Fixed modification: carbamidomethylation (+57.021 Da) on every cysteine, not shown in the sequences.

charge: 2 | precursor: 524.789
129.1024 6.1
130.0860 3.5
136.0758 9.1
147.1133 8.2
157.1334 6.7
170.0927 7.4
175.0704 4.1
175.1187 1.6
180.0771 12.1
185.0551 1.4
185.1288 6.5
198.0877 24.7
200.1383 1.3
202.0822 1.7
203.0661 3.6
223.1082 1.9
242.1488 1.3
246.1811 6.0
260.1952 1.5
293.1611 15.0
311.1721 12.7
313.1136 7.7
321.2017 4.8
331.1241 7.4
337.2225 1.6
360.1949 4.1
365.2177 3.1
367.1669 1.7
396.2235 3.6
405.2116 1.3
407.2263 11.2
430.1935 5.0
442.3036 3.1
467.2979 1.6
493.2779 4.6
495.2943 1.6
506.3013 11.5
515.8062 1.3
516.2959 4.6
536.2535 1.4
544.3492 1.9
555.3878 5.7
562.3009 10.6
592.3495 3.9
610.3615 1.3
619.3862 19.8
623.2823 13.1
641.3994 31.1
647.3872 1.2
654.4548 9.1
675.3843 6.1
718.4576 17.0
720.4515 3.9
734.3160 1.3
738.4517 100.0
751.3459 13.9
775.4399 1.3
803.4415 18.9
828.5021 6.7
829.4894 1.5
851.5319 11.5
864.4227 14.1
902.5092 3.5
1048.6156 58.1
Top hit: DSQVIVM[Oxidation]LK
Confidence: 0.99
Lower-ranked matches: none
Elemental formula: C45H81N11O15S
Theoretical neutral mass: 1047.5634 Da
Bond coverage: 7 of 8
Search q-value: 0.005
Protein: Transmembrane protein 87A (LOC113497279, A0A7E5VW43)
Observed mass: 1047.563 Da
Assigned peaks: y1-H2O (129.1024), y1-NH3 (130.0860), y1 (147.1133), a2 (175.0704), b2-H2O (185.0551), b2 (203.0661), y2 (260.1952), b3-H2O (313.1136), b3 (331.1241), y3 (407.2263), b4 (430.1935), y4-CH4SO (442.3036), y4 (506.3013), y5-CH4SO (555.3878), y5 (619.3862), y6-CH4SO (654.4548), y6 (718.4576), y7-NH3 (829.4894)

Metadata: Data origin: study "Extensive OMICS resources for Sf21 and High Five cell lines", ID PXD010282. Species listed for the study: Spodoptera frugiperda and Trichoplusia ni. Sample details: strain: High Five; material: cells; extract: tryptic peptides, high pH reversed-phase prefractionated; method: MaxQuant Andromeda peak list, HCD FTMS. The peptides result from digestion with trypsin. Charge deconvolution was applied to those fragments whose charge was readable.